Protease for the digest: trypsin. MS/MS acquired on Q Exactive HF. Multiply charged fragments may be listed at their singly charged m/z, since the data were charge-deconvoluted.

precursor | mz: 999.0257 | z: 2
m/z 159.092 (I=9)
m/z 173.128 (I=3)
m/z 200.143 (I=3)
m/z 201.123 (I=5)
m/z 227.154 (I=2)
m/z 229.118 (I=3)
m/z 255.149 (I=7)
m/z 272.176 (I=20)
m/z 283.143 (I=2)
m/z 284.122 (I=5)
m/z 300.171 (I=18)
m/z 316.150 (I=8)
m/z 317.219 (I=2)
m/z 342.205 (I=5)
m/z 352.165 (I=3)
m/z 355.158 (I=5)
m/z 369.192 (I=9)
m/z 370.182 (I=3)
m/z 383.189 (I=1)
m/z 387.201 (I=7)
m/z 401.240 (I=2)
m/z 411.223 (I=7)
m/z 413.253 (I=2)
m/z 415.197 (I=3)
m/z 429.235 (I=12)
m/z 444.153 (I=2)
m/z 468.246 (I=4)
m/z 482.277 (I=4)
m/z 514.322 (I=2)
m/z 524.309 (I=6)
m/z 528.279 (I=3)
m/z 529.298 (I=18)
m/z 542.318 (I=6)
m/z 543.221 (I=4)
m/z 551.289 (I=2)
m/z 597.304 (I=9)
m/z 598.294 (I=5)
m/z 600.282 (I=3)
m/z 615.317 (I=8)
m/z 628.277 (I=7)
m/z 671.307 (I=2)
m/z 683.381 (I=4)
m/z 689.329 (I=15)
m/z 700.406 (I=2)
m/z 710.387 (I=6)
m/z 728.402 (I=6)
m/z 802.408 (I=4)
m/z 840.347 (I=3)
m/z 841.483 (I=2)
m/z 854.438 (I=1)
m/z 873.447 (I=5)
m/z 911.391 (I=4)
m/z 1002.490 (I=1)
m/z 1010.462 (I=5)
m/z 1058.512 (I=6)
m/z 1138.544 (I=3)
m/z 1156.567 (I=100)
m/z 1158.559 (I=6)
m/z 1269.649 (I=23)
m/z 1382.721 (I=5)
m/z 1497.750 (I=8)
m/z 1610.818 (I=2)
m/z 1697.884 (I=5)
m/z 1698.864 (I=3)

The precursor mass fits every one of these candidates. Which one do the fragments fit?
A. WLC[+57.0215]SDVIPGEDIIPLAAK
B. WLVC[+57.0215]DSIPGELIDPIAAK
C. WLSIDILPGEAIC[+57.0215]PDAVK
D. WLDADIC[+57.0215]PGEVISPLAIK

C: WLSIDILPGEAIC[+57.0215]PDAVK. Matches among the b and y ions: 2 for A, 2 for B, 17 for C and 3 for D.

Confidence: 99%
Interpreted peaks: y3 (317.22), y5 (529.30), y6 (689.33), y7 (802.41), y8 (873.45), y9 (1002.49), y11 (1156.57), y12 (1269.65), y13 (1382.72), y14 (1497.75), y15 (1610.82), y16 (1697.88), b2 (300.17), b3 (387.20), b5 (615.32), b6 (728.40), b7 (841.48), y6-H2O (671.31), y11-H2O (1138.54), b3-H2O (369.19), b4-H2O (482.28), b5-H2O (597.30), b6-H2O (710.39), a2 (272.18), a6 (700.41), int. LS-CO (173.13), int. LS (201.12), int. ID (229.12), int. PGE (284.12), int. SID (316.15), int. IDI (342.21), int. PDAV (383.19), int. LSID (429.24), int. C[+57.0215]PDA (444.15), int. PGEAI (468.25), int. PGEAIC[+57.0215] (628.28), imm. W (159.09)